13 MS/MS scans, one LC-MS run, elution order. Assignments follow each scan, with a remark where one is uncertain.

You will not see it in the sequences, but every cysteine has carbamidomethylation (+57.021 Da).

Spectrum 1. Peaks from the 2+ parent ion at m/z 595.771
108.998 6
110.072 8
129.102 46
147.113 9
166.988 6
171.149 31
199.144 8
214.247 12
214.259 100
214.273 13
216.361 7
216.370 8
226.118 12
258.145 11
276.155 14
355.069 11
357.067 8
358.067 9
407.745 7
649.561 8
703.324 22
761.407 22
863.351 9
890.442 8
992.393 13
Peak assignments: y1 147.113, y2 276.155, y6 703.324, y7 863.351, y8 992.393, b2 199.144, y1-H2O 129.102, y2-H2O 258.145, a2 171.149
Best match: VVECPNESEK
How sure: 0.95
Modified residues: only the fixed ones; Monoisotopic mass: 1189.5285 Da; Explained intensity: 40%; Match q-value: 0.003; Source protein: Ferrochelatase (hemH, B9L8Z5); Position in protein: 272-281

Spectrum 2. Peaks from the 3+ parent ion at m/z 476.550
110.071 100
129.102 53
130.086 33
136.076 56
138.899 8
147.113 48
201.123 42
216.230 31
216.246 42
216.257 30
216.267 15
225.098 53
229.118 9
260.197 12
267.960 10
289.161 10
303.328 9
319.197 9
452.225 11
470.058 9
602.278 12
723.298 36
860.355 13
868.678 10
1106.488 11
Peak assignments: y1 147.113, y3 319.197, y6 723.298, y7 860.355, y9 1106.488, y10++ 602.278, b2 225.098, y1-H2O 129.102, y1-NH3 130.086, y2-NH3 201.123, immonium H 110.071
Best match: HSPFVHCEDTAK
How sure: 0.98
Modified residues: only the fixed ones; Monoisotopic mass: 1426.6299 Da; Explained intensity: 61%; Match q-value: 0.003; Source protein: Desulfoferrodoxin ferrous iron-binding domain-containing protein (NAMH_0095, B9L7C4); Position in protein: 25-36

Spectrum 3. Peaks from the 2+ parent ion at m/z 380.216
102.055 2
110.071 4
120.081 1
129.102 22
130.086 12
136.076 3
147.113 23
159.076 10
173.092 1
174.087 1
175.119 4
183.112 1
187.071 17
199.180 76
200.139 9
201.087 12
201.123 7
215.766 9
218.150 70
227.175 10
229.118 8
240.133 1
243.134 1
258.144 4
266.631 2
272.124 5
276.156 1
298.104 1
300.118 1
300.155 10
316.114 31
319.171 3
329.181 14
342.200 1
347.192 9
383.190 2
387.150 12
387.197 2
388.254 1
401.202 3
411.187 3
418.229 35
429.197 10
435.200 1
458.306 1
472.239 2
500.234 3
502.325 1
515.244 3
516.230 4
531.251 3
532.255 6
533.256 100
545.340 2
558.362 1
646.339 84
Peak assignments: y1 147.113, y2 218.150, y3 347.192, y4 418.229, y5 533.256, y6 646.339, b2 227.175, b3 342.200, y1-H2O 129.102, y1-NH3 130.086, y2-H2O 200.139, y2-NH3 201.123, y3-H2O 329.181, y4-NH3 401.202, y5-H2O 515.244, y5-NH3 516.230, a2 199.180, internal DA-CO 159.076, internal AE-CO 173.092, internal DA 187.071, internal AE 201.087, internal LD 229.118, internal AEA 272.124, internal DAE-H2O 298.104, internal LDA 300.155, internal DAE 316.114, internal DAEA 387.150, internal LDAE 429.197, immonium E 102.055
Best match: ILDAEAK
How sure: 0.95
Modified residues: none; Monoisotopic mass: 758.4174 Da; Explained intensity: 90%; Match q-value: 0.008; Source protein: Acetyl-coenzyme A synthetase (acsA, B9L9V3); Position in protein: 172-178

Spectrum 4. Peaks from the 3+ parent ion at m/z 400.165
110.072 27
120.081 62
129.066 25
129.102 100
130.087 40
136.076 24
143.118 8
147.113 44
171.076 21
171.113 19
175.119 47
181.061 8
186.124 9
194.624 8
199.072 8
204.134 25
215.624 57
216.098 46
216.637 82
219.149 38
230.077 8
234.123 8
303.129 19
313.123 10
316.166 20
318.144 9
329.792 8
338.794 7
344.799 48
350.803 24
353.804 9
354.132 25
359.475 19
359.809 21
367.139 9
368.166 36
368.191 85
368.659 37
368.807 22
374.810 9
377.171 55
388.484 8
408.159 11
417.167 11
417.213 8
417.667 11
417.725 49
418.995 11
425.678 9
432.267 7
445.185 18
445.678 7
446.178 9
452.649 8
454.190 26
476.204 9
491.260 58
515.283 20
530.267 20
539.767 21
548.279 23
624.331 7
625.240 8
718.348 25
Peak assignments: -
Best match: unidentified

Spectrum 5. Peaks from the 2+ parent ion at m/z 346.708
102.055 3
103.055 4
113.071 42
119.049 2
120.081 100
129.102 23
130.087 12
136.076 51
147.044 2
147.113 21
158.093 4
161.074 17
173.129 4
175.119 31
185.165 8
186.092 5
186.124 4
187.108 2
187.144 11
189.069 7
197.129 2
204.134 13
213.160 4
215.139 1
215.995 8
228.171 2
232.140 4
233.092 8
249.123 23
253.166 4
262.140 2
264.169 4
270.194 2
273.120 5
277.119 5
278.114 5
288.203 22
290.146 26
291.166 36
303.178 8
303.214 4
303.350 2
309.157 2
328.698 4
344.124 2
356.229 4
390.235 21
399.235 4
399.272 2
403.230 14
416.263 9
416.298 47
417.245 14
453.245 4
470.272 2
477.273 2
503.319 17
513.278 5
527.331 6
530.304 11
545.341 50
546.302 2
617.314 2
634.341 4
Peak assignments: -
Best match: unassigned

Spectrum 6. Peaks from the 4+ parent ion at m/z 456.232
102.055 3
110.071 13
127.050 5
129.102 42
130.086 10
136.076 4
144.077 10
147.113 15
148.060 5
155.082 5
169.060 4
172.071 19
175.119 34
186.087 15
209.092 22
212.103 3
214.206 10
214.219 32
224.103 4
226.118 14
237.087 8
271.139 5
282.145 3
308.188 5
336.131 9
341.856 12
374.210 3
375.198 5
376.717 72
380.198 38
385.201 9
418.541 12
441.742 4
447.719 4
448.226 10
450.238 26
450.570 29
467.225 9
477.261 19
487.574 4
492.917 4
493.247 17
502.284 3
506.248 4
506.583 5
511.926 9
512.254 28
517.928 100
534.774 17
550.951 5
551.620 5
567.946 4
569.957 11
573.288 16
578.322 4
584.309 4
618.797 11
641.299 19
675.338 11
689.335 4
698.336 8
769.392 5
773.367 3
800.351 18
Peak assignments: y1 175.119, y4 502.284, y5++ 308.188, y6++ 376.717, y8+++ 341.856, y9+++ 380.198, y10+++ 418.541, y13+++ 517.928, y14+++ 550.951, y15+++ 569.957, b2 172.071, b3 271.139, y10-NH3++ 618.797, y11-NH3++ 675.338, a2 144.077, internal GQ 186.087, immonium H 110.071
Best match: NGVGQIDDRDHLGNRR
How sure: 0.95
Modified residues: none; Monoisotopic mass: 1820.8990 Da; Explained intensity: 43%; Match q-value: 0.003; Source protein: DNA-directed RNA polymerase subunit beta (rpoB, B9L7J6); Position in protein: 448-463

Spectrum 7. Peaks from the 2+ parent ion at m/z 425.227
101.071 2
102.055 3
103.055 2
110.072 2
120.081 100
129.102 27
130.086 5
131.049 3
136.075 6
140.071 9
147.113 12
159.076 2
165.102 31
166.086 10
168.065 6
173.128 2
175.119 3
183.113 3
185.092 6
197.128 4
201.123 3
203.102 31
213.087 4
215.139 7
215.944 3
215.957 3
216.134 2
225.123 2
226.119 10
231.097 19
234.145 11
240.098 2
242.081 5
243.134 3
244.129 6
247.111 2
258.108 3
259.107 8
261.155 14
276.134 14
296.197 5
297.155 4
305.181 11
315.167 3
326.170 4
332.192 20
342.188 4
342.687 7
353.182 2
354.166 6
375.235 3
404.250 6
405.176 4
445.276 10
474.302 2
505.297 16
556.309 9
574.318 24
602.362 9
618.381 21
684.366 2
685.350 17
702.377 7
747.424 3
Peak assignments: y1 147.113, y2 261.155, y3 332.192, y4 445.276, y5 574.318, y6 702.377, b2 276.134, b3 405.176, y1-H2O 129.102, y1-NH3 130.086, y2-NH3 244.129, y3-NH3 315.167, y5-H2O 556.309, y6-H2O 684.366, y6-NH3 685.350, y6-H2O++ 342.687, b2-NH3 259.107, internal EI-CO 215.139, internal EI-H2O 225.123, internal QE-H2O 240.098, internal EI 243.134, internal QE 258.108, immonium Q 101.071, immonium E 102.055, immonium F 120.081
Best match: FQEIANK
How sure: 0.98
Modified residues: none; Monoisotopic mass: 848.4392 Da; Explained intensity: 53%; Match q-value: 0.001; Source protein: Oligoendopeptidase F (NAMH_0499, B9L8F9); Position in protein: 83-89

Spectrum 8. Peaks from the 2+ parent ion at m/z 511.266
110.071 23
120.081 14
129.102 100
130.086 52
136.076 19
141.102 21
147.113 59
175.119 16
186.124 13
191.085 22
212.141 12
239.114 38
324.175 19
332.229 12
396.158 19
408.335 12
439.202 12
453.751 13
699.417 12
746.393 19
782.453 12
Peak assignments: -
Best match: unidentified

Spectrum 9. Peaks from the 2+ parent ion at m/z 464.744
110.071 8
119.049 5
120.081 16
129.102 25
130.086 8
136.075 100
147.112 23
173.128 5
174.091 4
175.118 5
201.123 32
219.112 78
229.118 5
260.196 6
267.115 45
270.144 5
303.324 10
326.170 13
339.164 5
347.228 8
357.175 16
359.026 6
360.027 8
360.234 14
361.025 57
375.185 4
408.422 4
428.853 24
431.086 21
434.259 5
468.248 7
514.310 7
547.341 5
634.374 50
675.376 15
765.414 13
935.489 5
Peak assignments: y1 147.112, y2 260.196, y3 347.228, y4 434.259, y5 547.341, y6 634.374, y7 765.414, y1-H2O 129.102, y1-NH3 130.086, a2 267.115, internal SISS 375.185, immonium Y 136.075
Best match: YMSISSIK
How sure: 0.99
Modified residues: none; Monoisotopic mass: 927.4736 Da; Explained intensity: 44%; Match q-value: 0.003; Source protein: Uncharacterized protein (NAMH_0261, B9L7S8); Position in protein: 107-114

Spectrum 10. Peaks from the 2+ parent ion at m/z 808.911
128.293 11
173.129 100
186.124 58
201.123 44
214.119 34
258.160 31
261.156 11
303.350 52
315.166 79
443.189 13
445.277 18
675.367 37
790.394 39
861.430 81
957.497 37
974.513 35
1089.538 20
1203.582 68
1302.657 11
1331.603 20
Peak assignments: -
Best match: not identified

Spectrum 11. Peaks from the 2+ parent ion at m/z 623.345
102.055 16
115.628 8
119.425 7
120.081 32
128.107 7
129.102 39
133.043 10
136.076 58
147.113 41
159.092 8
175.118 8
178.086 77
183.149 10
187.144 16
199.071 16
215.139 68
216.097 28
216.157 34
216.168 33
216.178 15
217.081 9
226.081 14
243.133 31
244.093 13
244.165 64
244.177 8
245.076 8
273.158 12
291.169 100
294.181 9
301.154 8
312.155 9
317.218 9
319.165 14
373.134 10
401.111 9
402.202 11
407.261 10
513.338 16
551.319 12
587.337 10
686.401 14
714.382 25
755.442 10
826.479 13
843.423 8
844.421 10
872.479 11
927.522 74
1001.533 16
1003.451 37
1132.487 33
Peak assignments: -
Best match: unidentified

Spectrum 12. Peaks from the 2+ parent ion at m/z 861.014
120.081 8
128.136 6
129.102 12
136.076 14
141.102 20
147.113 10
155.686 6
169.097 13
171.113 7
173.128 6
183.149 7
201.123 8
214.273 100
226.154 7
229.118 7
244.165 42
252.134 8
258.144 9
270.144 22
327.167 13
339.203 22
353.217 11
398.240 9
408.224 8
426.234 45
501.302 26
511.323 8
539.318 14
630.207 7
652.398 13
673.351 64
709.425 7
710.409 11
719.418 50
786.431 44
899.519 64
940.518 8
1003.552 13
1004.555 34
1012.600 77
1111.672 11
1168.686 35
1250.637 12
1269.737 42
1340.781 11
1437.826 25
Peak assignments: -
Best match: none found

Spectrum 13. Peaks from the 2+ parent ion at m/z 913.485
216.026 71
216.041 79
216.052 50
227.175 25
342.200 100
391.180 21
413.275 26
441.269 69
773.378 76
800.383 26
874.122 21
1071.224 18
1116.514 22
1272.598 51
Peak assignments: y3 391.180, y6 773.378, y9 1116.514, y11 1272.598, b2 227.175, b3 342.200, b4 441.269, a4 413.275
Best match: IIDVLGVLDDPWVDEK
How sure: 0.90
Modified residues: none; Monoisotopic mass: 1824.9509 Da; Explained intensity: 60%; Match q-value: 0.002; Source protein: exoribonuclease II (NAMH_1259, B9L5L4); Position in protein: 167-182

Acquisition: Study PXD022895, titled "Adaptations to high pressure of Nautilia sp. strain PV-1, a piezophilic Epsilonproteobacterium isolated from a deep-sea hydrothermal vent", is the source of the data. Taxonomy: Nautilia sp. PV-1. Recorded for this sample: strain: PV-1; material: cells; genome: NZ_CP026530. The peptides come from proteins digested with trypsin. Acquired on Q Exactive HF.